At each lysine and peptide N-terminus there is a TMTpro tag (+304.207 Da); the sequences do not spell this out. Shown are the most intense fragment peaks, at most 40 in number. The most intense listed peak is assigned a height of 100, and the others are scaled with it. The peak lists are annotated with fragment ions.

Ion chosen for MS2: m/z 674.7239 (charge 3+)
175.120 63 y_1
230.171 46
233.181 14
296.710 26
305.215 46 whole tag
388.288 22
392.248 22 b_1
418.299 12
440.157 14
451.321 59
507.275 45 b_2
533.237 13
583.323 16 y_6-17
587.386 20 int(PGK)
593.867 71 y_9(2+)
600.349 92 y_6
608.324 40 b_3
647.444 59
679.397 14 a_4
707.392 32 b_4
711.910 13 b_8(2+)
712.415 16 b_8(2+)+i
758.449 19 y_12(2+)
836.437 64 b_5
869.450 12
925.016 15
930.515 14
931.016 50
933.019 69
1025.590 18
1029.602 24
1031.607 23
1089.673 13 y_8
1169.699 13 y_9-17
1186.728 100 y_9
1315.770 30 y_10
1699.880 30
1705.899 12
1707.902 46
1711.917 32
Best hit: SDTVEPGKPGVATR [99%]
Elemental formula: C75[13C]14H150N20[15N]4O28
Calculated mass: 2021.1402 Da
Matched intensity: 54%
Bond coverage: 8 of 13
From protein: Rho family-interacting cell polarization regulator 2 (Ripor2, Q80U16)
Protein's organism: Mus musculus
Observed mass: 2021.150 Da
Order not fixed by the main ion series: G7-K8, P9-T13

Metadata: The sample was taken from Mus musculus. Liver fractions run on short gels, in-gel trypsin digestion, TMT 18-plex labelling, pooled, basic pH reverse-phase offline fractionation, nano C18 acidic LC-MS/MS (90 min) in data-dependent HCD mode. Sample conditions: run type: fraction series; material: liver; fraction: 31. Digestion: trypsin. For these measurements the instrument was Orbitrap Exploris 480 and fragmentation was done by HCD.